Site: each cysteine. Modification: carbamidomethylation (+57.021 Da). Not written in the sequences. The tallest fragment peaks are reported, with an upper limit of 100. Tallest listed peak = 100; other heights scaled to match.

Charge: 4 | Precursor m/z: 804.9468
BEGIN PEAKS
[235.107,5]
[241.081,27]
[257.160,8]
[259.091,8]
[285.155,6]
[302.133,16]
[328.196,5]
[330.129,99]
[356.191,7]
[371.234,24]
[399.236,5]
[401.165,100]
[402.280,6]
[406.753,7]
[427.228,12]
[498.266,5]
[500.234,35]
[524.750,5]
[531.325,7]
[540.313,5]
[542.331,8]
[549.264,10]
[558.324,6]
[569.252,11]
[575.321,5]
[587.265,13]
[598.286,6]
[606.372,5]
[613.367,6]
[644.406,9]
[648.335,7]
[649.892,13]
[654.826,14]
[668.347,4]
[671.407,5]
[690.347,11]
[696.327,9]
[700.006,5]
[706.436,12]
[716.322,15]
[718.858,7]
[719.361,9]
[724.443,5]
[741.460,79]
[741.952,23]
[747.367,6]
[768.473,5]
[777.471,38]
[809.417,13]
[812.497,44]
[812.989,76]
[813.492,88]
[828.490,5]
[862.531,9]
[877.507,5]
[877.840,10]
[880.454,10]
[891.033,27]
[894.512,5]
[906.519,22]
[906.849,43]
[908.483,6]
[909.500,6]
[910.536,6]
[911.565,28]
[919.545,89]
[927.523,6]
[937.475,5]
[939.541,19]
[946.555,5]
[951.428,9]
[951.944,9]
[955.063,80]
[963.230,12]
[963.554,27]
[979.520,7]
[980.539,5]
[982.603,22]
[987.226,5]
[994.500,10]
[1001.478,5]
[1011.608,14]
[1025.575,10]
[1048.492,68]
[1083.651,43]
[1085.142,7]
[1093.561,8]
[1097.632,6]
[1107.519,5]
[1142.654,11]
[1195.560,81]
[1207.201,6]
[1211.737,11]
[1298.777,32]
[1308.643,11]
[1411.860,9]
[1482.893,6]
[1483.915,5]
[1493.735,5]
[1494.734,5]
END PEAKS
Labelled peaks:
  402.28 y3 +RVK
  531.33 y4 +E
  644.41 y5 +I
  741.46 y6 +P
  371.23 y6²⁺
  812.50 y7 +A
  406.75 y7²⁺
  911.57 y8 +V
  982.60 y9 +A
  1083.65 y10 +T
  542.33 y10²⁺
  1211.74 y11 +K
  606.37 y11²⁺
  1298.78 y12 +S
  649.89 y12²⁺
  1411.86 y13 +I
  706.44 y13²⁺
  1482.89 y14 +A
  741.95 y14²⁺
  777.47 y15²⁺ +A
  812.99 y16²⁺ +A
  862.53 y17²⁺ +V
  891.03 y18²⁺ +G
  919.55 y19²⁺ +G
  613.37 y19³⁺
  955.06 y20²⁺ +A
  1011.61 y21²⁺ +L
  1085.14 y22²⁺ +F
  1142.65 y23²⁺ +D
  828.49 y25³⁺ +AK
  877.51 y26³⁺ +F
  906.52 y27³⁺ +S
  939.54 y28³⁺ +V
  259.09 b2 +[+42.0106]-TD
  330.13 b3 +A
  401.17 b4 +A
  500.23 b5 +V
  587.27 b6 +S
  1048.49 b10
  524.75 b10²⁺
  1195.56 b11 +F
  598.29 b11²⁺
  1308.64 b12 +L
  654.83 b12²⁺
  690.35 b13²⁺ +A
  718.86 b14²⁺ +G
  1493.74 b15 +G
  747.37 b15²⁺
  257.16 y4-H2O²⁺
  768.47 y15-H2O²⁺
  910.54 y19-H2O²⁺
  946.56 y20-NH3²⁺
  241.08 b2-H2O
  569.25 b6-H2O
  716.32 b7-H2O
  994.50 b21-H2O²⁺
  302.13 a3
  235.11 internal SF
  285.16 internal AGGV
  399.24 internal IER
  719.36 b14²⁺ isotope
  813.49 y16²⁺ isotope
  877.84 y26³⁺ isotope
  906.85 y27³⁺ isotope
  1494.73 b15 isotope
Proposed peptide: [+42.0106]-TDAAVSFAKDFLAGGVAAAISKTAVAPIERVK
Match probability: 0.99
PTMs: acetylation on the N-terminus; Formula: C145H238N38O44; Error: +0.8 ppm; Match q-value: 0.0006; Neutral mass: 3215.758 Da

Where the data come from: Species in the dataset: Homo sapiens and Mus musculus. The proteins underwent trypsin digestion. The data come from Q Exactive.